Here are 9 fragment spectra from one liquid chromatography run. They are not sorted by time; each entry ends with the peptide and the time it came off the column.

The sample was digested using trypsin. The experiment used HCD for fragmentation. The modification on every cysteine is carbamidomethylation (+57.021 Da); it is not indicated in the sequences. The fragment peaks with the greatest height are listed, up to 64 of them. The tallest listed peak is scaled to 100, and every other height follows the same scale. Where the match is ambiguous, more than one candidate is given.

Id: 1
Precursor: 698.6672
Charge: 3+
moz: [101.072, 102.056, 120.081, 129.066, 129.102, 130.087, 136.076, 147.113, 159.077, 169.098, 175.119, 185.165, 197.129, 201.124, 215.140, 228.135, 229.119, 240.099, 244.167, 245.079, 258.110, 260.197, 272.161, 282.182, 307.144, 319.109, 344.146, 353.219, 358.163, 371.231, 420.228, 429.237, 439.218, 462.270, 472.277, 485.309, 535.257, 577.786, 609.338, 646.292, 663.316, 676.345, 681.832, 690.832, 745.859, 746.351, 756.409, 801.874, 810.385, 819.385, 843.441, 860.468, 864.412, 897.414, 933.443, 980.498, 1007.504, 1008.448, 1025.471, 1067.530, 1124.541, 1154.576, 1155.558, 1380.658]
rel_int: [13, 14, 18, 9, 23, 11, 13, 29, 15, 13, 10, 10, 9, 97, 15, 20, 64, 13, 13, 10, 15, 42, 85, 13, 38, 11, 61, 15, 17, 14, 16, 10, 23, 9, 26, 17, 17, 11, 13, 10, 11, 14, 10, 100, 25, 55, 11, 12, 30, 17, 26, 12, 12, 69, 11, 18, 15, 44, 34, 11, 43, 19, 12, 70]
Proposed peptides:
1. VEDIEQPESSHSFFSISR [99%]
What each peak is:
* 175.119 = y1
* 462.270 = y4
* 609.338 = y5
* 756.409 = y6
* 843.441 = y7
* 980.498 = y8
* 1067.530 = y9
* 1154.576 = y10
* 577.786 = y10²⁺
* 1380.658 = y12
* 690.832 = y12²⁺
* 819.385 = y14²⁺
* 933.443 = y16²⁺
* 229.119 = b2
* 344.146 = b3
* 681.832 = y12-H2O²⁺
* 745.859 = y13-H2O²⁺
* 746.351 = y13-NH3²⁺
* 810.385 = y14-H2O²⁺
* 439.218 = b4-H2O
* 201.124 = a2
* 240.099 = int EQ-H2O
* 245.079 = int ED
* 258.110 = int EQ
* 358.163 = int EDI
* 101.072 = Imm-Q
* 102.056 = Imm-E
* 120.081 = Imm-F
Probably co-isolated: TGIVQSFQDICK, charge 2, m/z 698.36; its peaks: y1 147.113, b2 159.077, b3 272.161, y2 307.144, b4 371.231, y3 420.228, y4 535.257, y5 663.316, y7 897.414, y8 1025.471, y9 1124.541
Retention time: 85.4 min

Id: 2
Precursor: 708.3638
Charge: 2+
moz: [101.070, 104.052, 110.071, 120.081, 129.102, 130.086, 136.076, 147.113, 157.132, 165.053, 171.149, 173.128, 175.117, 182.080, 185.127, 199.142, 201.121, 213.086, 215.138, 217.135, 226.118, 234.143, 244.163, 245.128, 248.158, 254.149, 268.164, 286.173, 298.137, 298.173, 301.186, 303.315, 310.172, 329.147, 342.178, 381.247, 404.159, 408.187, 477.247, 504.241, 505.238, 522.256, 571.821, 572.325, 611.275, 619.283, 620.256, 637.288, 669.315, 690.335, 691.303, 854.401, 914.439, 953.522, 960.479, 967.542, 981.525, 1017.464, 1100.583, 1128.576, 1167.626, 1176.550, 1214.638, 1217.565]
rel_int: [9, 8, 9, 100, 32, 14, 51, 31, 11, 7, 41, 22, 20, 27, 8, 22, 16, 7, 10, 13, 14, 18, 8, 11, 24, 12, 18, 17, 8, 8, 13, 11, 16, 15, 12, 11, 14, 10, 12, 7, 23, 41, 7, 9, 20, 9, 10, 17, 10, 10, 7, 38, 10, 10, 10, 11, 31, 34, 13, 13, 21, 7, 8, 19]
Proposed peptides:
1. VVSLYGGAFPDYK [99%]
What each peak is:
* 147.113 = y1
* 310.172 = y2
* 522.256 = y4
* 669.315 = y5
* 854.401 = y8
* 1017.464 = y9
* 1217.565 = y11
* 199.142 = b2
* 286.173 = b3
* 129.102 = y1-H2O
* 130.086 = y1-NH3
* 504.241 = y4-H2O
* 505.238 = y4-NH3
* 268.164 = b3-H2O
* 381.247 = b4-H2O
* 171.149 = a2
* 173.128 = int SL-CO
* 201.121 = int SL
* 213.086 = int PD
* 245.128 = int FP
* 120.081 = Imm-F
* 136.076 = Imm-Y
Retention time: 94.8 min

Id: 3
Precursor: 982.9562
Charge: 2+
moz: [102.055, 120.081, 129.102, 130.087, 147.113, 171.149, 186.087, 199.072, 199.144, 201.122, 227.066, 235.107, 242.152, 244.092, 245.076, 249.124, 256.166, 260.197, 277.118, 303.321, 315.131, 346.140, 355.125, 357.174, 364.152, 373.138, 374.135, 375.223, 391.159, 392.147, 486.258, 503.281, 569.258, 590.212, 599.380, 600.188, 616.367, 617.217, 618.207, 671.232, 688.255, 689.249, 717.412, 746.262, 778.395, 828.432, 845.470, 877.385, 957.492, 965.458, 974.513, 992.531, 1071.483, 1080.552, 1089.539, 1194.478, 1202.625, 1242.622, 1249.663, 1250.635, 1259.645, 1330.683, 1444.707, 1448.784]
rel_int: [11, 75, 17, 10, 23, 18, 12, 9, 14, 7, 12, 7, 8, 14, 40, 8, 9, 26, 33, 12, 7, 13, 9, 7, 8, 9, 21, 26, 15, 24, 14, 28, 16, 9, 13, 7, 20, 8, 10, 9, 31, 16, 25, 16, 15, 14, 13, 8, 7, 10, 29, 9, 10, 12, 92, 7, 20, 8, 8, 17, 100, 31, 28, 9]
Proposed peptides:
1. EDFENAGIDEQTLQDLK [99%]
What each peak is:
* 147.113 = y1
* 260.197 = y2
* 375.223 = y3
* 503.281 = y4
* 616.367 = y5
* 717.412 = y6
* 845.470 = y7
* 974.513 = y8
* 1089.539 = y9
* 1202.625 = y10
* 1259.645 = y11
* 1330.683 = y12
* 245.076 = b2
* 392.147 = b3
* 129.102 = y1-H2O
* 130.087 = y1-NH3
* 486.258 = y4-NH3
* 957.492 = y8-NH3
* 1242.622 = y11-NH3
* 227.066 = b2-H2O
* 374.135 = b3-H2O
* 617.217 = b5-H2O
* 618.207 = b5-NH3
* 688.255 = b6-H2O
* 746.262 = b7-NH3
* 102.055 = a1
* 364.152 = a3
* 186.087 = int NA
* 242.152 = int LQ
* 244.092 = int EN
* 249.124 = int FE-CO
* 277.118 = int FE
* 315.131 = int ENA
* 357.174 = int LQD
* 391.159 = int FEN
* 120.081 = Imm-F
Retention time: 99.8 min

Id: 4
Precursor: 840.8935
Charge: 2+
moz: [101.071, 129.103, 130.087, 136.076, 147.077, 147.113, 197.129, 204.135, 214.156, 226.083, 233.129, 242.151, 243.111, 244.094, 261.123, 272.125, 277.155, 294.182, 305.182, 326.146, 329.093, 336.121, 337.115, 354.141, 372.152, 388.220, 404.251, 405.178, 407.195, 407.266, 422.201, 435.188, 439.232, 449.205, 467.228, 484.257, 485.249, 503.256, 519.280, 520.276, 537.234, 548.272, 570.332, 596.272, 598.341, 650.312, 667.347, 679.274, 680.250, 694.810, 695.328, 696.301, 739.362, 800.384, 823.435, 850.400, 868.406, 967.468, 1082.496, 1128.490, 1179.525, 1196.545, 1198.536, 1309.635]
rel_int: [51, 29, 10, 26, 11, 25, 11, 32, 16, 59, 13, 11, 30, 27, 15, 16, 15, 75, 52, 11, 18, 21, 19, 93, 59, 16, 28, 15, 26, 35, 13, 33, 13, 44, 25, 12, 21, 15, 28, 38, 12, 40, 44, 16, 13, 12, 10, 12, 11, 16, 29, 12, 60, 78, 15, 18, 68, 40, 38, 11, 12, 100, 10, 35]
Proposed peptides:
1. ENQINDVEGYDVTGK [99%]
What each peak is:
* 147.113 = y1
* 204.135 = y2
* 305.182 = y3
* 404.251 = y4
* 519.280 = y5
* 739.362 = y7
* 868.406 = y8
* 967.468 = y9
* 1082.496 = y10
* 1196.545 = y11
* 1309.635 = y12
* 244.094 = b2
* 372.152 = b3
* 129.103 = y1-H2O
* 130.087 = y1-NH3
* 850.400 = y8-H2O
* 1179.525 = y11-NH3
* 226.083 = b2-H2O
* 354.141 = b3-H2O
* 467.228 = b4-H2O
* 696.301 = b6-H2O
* 214.156 = int QI-CO
* 242.151 = int QI
* 243.111 = int NQ
* 336.121 = int GYD
* 435.188 = int GYDV
* 449.205 = int VEGY
* 101.071 = Imm-Q
* 136.076 = Imm-Y
Retention time: 71.5 min

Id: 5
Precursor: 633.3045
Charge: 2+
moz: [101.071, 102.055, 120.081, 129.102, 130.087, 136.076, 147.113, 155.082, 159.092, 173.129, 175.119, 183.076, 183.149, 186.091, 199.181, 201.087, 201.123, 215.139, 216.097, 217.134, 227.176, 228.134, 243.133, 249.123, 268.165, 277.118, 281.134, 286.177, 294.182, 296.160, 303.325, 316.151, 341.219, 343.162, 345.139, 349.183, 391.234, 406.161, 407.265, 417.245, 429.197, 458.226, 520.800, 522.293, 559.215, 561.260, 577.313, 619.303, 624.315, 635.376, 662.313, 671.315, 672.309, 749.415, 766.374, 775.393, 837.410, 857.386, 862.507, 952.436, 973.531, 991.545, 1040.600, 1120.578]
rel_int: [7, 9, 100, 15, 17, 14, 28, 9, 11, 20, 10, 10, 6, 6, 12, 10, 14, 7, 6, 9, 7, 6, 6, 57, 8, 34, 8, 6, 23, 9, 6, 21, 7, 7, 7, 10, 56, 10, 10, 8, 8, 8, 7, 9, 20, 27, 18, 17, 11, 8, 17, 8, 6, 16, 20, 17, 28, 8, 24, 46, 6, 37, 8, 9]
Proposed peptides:
1. [+42.0106]-ASIDAFSDLER [99%]
What each peak is:
* 175.119 = y1
* 417.245 = y3
* 619.303 = y5
* 766.374 = y6
* 837.410 = y7
* 952.436 = y8
* 201.087 = b2
* 429.197 = b4
* 183.076 = b2-H2O
* 296.160 = b3-H2O
* 286.177 = a3
* 316.151 = int SID
* 102.055 = Imm-E
* 120.081 = Imm-F
Retention time: 117.0 min

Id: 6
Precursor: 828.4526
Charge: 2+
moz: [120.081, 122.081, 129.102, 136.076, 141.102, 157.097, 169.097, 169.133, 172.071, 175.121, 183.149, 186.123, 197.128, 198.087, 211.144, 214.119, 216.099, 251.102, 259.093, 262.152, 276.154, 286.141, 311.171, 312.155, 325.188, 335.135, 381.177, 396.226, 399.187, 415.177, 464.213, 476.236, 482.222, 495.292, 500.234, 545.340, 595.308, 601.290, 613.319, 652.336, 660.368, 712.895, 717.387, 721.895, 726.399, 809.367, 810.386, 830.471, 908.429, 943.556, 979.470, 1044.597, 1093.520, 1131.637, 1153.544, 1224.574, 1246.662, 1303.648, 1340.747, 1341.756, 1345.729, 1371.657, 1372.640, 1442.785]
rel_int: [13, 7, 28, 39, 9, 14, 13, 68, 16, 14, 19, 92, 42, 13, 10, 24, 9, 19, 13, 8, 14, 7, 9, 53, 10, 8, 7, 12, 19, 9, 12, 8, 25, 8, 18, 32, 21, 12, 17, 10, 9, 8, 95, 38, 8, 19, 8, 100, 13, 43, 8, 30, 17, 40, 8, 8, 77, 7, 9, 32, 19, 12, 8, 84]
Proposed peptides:
1. NVPVDSTILGDVALSR [99%]
What each peak is:
* 175.121 = y1
* 262.152 = y2
* 545.340 = y5
* 660.368 = y6
* 717.387 = y7
* 830.471 = y8
* 943.556 = y9
* 1044.597 = y10
* 1131.637 = y11
* 1246.662 = y12
* 1345.729 = y13
* 1442.785 = y14
* 721.895 = y14²⁺
* 214.119 = b2
* 311.171 = b3
* 712.895 = y14-H2O²⁺
* 186.123 = a2
* 169.133 = int VP-CO
* 197.128 = int VP
* 286.141 = int LGD
* 312.155 = int PVD
* 399.187 = int PVDS
* 500.234 = int PVDST
* 613.319 = int PVDSTI
Retention time: 107.0 min

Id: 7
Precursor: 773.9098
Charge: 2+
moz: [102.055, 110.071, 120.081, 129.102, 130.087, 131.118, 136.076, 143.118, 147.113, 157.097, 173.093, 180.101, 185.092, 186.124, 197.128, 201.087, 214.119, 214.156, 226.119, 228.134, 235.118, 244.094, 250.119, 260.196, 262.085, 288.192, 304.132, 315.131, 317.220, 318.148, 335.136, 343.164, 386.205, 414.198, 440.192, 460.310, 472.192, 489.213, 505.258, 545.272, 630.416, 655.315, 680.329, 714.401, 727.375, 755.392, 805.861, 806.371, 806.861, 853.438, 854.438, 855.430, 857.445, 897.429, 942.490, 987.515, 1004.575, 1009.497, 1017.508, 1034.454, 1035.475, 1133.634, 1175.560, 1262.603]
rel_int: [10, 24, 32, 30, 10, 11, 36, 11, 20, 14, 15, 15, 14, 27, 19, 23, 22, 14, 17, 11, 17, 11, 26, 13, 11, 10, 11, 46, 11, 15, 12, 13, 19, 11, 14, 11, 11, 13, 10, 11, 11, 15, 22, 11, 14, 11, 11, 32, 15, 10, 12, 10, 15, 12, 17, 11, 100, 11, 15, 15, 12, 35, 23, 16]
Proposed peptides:
1. AENVEPNYGITVIK [99%]
What each peak is:
* 147.113 = y1
* 260.196 = y2
* 460.310 = y4
* 630.416 = y6
* 1004.575 = y9
* 201.087 = b2
* 315.131 = b3
* 414.198 = b4
* 129.102 = y1-H2O
* 130.087 = y1-NH3
* 173.093 = a2
* 386.205 = a4
* 335.136 = int NYG
* 545.272 = int PNYGI
* 102.055 = Imm-E
* 136.076 = Imm-Y
Retention time: 82.7 min

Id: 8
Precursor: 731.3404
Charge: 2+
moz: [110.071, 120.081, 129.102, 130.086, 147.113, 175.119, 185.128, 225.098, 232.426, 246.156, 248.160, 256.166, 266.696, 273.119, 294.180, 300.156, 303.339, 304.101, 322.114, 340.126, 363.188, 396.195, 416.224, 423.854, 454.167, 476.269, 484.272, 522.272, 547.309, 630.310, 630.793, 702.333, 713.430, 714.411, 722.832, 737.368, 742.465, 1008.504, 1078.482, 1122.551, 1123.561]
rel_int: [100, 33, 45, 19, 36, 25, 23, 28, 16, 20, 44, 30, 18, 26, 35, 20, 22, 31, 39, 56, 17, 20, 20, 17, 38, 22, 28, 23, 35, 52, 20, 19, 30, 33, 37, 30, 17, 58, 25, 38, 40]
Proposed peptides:
1. DSHNGTINTNNFK [99%]
What each peak is:
* 147.113 = y1
* 294.180 = y2
* 522.272 = y4
* 737.368 = y6
* 1008.504 = y9
* 1122.551 = y10
* 630.310 = y11²⁺
* 340.126 = b3
* 454.167 = b4
* 129.102 = y1-H2O
* 130.086 = y1-NH3
* 322.114 = b3-H2O
* 722.832 = precursor-NH3²⁺
* 225.098 = int SH
* 273.119 = int NGT
* 110.071 = Imm-H
* 120.081 = Imm-F
* 1123.561 = y10 13C
Retention time: 42.2 min

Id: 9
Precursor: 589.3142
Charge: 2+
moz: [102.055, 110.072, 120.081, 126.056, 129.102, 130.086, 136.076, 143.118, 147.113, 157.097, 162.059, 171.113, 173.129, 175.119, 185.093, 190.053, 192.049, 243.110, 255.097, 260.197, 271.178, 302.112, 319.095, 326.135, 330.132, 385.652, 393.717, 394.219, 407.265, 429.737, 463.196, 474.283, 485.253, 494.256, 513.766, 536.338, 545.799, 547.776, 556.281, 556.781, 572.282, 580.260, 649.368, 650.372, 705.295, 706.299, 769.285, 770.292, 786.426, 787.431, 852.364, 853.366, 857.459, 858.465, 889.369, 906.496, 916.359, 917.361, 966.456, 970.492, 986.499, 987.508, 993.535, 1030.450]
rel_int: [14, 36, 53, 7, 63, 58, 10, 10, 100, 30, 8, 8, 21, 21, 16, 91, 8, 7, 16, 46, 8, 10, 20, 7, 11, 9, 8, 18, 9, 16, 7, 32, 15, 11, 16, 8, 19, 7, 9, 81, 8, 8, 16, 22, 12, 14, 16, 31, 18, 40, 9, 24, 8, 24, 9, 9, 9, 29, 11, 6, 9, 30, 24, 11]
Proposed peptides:
1. SPSNQQYLLK [99%]
What each peak is:
* 147.113 = y1
* 260.197 = y2
* 536.338 = y4
* 906.496 = y7
* 993.535 = y8
* 545.799 = y9²⁺
* 185.093 = b2
* 129.102 = y1-H2O
* 130.086 = y1-NH3
* 157.097 = a2
* 136.076 = Imm-Y
Retention time: 53.4 min